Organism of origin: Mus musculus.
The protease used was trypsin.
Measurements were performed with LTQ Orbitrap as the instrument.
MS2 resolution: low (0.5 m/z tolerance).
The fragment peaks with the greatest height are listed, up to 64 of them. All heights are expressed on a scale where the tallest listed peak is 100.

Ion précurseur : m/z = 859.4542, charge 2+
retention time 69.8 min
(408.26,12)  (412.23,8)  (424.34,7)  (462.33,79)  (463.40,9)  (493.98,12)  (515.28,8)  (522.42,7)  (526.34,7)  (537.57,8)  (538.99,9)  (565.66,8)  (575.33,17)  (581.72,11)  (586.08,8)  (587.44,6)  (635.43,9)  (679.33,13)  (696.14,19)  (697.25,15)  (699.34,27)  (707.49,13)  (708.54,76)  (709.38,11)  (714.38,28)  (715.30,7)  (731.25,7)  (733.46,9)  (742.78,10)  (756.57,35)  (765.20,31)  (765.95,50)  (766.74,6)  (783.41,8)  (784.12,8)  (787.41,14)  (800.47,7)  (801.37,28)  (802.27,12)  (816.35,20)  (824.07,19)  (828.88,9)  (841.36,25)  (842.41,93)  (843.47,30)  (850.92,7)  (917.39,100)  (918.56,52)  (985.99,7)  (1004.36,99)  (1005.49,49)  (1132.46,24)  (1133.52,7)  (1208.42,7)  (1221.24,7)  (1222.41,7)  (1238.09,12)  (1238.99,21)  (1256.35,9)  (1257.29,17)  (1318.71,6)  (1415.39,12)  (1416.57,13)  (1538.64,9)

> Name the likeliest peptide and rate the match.
TSNPWQSPSGTLPALR[+6.0201]
Posterior probability: 99%
Could also be: none

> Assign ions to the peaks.
y_4+ 462.33; y_5+ 575.33; y_7+ 733.46; y_9+ 917.39; y_10+ 1004.36; y_11+ 1132.46; y_12+ 1318.71; y_13++ 708.54; y_14++ 765.20; b_5+ 586.08; b_6+ 714.38; b_7+ 801.37; b_12+ 1256.35; y_14-H2O++ 756.57; b_6-H2O+ 696.14; b_7-H2O+ 783.41; b_7-NH3+ 784.12; y_4+ iso1 463.40; b_7+ iso1 802.27; y_9+ iso1 918.56; y_10+ iso1 1005.49; y_11+ iso1 1133.52

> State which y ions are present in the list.
y4, y5, y7, y9, y10, y11, y12, y13 and y14.